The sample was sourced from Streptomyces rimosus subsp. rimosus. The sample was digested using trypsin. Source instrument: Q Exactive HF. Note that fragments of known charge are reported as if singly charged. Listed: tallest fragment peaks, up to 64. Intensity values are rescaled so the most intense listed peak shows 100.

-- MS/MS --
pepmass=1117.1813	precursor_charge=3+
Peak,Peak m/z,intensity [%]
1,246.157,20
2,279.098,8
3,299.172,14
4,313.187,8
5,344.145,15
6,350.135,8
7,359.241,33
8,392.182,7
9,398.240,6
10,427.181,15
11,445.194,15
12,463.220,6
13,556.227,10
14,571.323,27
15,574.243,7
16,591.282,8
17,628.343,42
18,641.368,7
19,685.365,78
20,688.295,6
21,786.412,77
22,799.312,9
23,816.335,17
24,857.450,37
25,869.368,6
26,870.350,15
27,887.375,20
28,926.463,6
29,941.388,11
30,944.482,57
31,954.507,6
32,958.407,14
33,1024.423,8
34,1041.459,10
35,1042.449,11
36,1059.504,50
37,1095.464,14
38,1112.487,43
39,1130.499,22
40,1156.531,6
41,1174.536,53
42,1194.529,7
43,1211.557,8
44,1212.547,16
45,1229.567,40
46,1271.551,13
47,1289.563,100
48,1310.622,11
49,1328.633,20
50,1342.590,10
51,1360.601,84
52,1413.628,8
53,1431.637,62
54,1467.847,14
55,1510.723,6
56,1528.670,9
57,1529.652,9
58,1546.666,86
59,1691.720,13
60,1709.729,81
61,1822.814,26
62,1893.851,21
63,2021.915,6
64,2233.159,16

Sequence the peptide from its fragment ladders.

Since the precursor at m/z 1117.1813 has charge 3+, its neutral mass is 3348.522 Da.

The y ions, taken from the C-terminus, build up from water plus a proton (19.018):
y2 246.157: +227.139 = perhaps A + R, or L/I + N, or Q + V (order unknown)
y3 359.241: +113.084 = L/I
y5 571.323: +212.082 = perhaps D + P (order unknown)
y6 628.343: +57.020 = G
y7 685.365: +57.022 = G
y8 786.412: +101.047 = T
y9 857.450: +71.038 = A
y10 944.482: +87.032 = S
y11 1059.504: +115.022 = D
y12 1174.536: +115.032 = D
y13 1289.563: +115.027 = D
y14 1360.601: +71.038 = A
y15 1431.637: +71.036 = A
y16 1546.666: +115.029 = D
y17 1709.729: +163.063 = Y
y18 1822.814: +113.085 = L/I
y19 1893.851: +71.037 = A
y20 2021.915: +128.064 = Q
From the last y ion to the intact peptide (MH+): 1327.61 = a gap, not read here

Starting from a proton (1.007), the b series reads from the N-terminus:
b? 344.145: +343.138 = a gap, not read here
b? 445.194: +101.049 = T
b? 574.243: +129.049 = E
b? 816.335: +242.092 = perhaps N + Q (order unknown)
b? 887.375: +71.040 = A
b? 958.407: +71.032 = A
b? 1130.499: +172.092 = perhaps A + T (order unknown)
b? 1229.567: +99.068 = V
b? 1328.633: +99.066 = V

Reading, N- to C-terminus: <gap 343.138>TE<gap 242.092>AA<gap 172.092>VVQALYDAADDDSATGG<gap 212.082>L<gap 227.139> (unresolved stretches are given as masses). L is written for L/I.

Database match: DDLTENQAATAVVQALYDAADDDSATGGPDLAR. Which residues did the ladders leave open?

DDL accounts for the 343.138 gap (calc. 343.138).
NQ accounts for the 242.092 gap (calc. 242.102).
TA accounts for the 172.092 gap (calc. 172.085).
PD accounts for the 212.082 gap (calc. 212.080).
AR accounts for the 227.139 gap (calc. 227.138).
The whole peptide comes to 3348.523 Da, against 3348.522 measured.

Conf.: 0.99
Peak identities:
y2: 246.157
internal-YD: 279.098
internal-VQA: 299.172
internal-QAL: 313.187
b3: 344.145
internal-YDA: 350.135
y3: 359.241
internal-LYD: 392.182
internal-AVVQ: 398.240
b4-H2O: 427.181
b4: 445.194
internal-ALYD: 463.220
b5-H2O: 556.227
y5: 571.323
b5: 574.243
y6: 628.343
y7: 685.365
y8: 786.412
b7-NH3: 799.312
b7: 816.335
y9: 857.450
b8-H2O: 869.368
b8-NH3: 870.350
b8: 887.375
y10-H2O: 926.463
b9-NH3: 941.388
y10: 944.482
b9: 958.407
b10-H2O: 1041.459
y11: 1059.504
b11-H2O: 1112.487
b11: 1130.499
y12-H2O: 1156.531
y12: 1174.536
b12-H2O: 1211.557
b12-NH3: 1212.547
b12: 1229.567
y13-H2O: 1271.551
y13: 1289.563
b13-H2O: 1310.622
b13: 1328.633
y14-H2O: 1342.590
y14: 1360.601
y15-H2O: 1413.628
y15: 1431.637
y16-NH3: 1529.652
y16: 1546.666
y17-H2O: 1691.720
y17: 1709.729
y18: 1822.814
y19: 1893.851
y20: 2021.915